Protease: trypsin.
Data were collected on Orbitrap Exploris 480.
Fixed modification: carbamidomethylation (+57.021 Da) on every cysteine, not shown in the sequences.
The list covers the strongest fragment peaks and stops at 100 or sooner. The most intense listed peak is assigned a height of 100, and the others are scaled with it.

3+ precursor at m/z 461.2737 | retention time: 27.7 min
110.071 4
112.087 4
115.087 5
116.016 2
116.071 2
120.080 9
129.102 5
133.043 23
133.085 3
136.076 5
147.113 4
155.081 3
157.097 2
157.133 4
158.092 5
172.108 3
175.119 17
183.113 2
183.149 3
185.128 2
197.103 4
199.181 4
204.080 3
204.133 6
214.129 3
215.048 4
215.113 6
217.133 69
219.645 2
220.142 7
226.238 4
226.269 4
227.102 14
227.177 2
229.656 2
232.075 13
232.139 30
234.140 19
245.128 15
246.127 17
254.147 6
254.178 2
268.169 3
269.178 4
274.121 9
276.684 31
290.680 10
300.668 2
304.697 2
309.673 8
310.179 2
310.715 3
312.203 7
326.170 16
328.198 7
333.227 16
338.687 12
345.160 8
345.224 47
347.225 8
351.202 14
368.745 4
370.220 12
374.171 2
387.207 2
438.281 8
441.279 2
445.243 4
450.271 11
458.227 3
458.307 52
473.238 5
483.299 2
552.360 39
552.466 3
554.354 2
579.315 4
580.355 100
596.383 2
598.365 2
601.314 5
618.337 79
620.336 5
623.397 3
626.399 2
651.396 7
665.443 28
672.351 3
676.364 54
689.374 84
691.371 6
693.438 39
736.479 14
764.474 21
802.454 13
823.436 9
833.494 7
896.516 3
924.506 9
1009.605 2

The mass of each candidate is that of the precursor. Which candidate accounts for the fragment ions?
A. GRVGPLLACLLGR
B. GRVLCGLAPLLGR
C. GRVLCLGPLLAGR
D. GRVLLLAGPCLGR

Select A (GRVGPLLACLLGR). Matched b and y ions: 18 for A, 8 for B, 4 for C and 4 for D.

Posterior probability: 0.99
Explained peaks:
y1 175.119
y2 232.139
y3 345.224
y4 458.307
y4²⁺ 229.656
y5 618.337
y5²⁺ 309.673
y6 689.374
y7 802.454
b2 214.129
b4 370.220
b5²⁺ 234.140
b6 580.355
b6²⁺ 290.680
b7 693.438
b7²⁺ 347.225
b8 764.474
b9 924.506
y1-NH3 158.092
y2-NH3 215.113
y3-NH3 328.198
y4-NH3 441.279
y5-NH3 601.314
y6-NH3 672.351
b2-NH3 197.103
a6 552.360
a7 665.443
a8 736.479
a9 896.516
internal VG-CO 129.102
internal GP 155.081
internal VG 157.097
internal LA-CO 157.133
internal LA 185.128
internal LL-CO 199.181
internal AC-CO 204.080
internal LL 227.177
internal AC 232.075
internal CL-CO 246.127
internal VGP 254.147
internal CL 274.121
internal LAC 345.160
internal CLL 387.207
imm(R-NH3) 112.087
imm(C(cam)) 133.043